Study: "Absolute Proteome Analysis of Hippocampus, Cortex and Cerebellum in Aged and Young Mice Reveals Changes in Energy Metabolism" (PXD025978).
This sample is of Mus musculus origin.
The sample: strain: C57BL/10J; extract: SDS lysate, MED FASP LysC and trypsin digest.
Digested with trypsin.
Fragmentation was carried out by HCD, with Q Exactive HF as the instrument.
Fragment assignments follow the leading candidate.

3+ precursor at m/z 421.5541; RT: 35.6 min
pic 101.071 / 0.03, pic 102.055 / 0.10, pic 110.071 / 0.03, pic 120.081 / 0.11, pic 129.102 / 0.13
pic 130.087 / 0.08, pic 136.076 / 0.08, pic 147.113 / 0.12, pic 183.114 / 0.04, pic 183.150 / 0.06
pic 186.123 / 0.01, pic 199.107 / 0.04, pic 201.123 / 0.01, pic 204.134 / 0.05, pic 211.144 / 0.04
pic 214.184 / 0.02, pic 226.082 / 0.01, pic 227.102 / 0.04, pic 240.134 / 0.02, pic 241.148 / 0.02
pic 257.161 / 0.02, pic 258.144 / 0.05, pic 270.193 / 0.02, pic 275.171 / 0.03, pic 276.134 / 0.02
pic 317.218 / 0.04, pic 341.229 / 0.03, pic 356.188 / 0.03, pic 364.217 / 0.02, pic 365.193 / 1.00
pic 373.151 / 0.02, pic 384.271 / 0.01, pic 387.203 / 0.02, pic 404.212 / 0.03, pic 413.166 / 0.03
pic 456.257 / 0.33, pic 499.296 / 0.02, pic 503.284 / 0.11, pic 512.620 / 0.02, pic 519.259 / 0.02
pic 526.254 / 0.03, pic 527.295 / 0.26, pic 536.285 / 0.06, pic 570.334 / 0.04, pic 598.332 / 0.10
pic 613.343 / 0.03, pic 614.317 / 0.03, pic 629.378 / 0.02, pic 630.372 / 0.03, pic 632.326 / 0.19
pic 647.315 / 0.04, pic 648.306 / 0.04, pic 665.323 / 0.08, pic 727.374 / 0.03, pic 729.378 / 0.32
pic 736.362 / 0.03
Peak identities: y1 = 147.113; y2 = 275.171; y4 = 536.285; y5 = 665.323; y6 = 736.362; b2 = 270.193; b3 = 341.229; b4 = 456.257; b5 = 527.295; b6 = 598.332; b7 = 727.374; y1-H2O = 129.102; y1-NH3 = 130.087; y2-H2O = 257.161; y2-NH3 = 258.144; y4-NH3 = 519.259; y5-H2O = 647.315; y5-NH3 = 648.306; a5 = 499.296; a6 = 570.334; immonium Q = 101.071; immonium E = 102.055; immonium F = 120.081
Peptide: RLADAAENFQK, confident
Mods: none; Precursor mass error: -0.8 ppm; Protein match: Voltage-dependent calcium channel subunit alpha-2/delta-2 (Cacna2d2, Q6PHS9); Protein positions: 139-149; Neutral mass: 1261.640 Da; Stretches of unproven order: R1-L2, N8-F9
Further peaks fit a co-eluting peptide: LPEGELGK/2 at m/z 421.73, with y2 = 204.134; b2 = 211.144; y3 = 317.218; y5 = 503.284; b5 = 526.254; y6 = 632.326; y7 = 729.378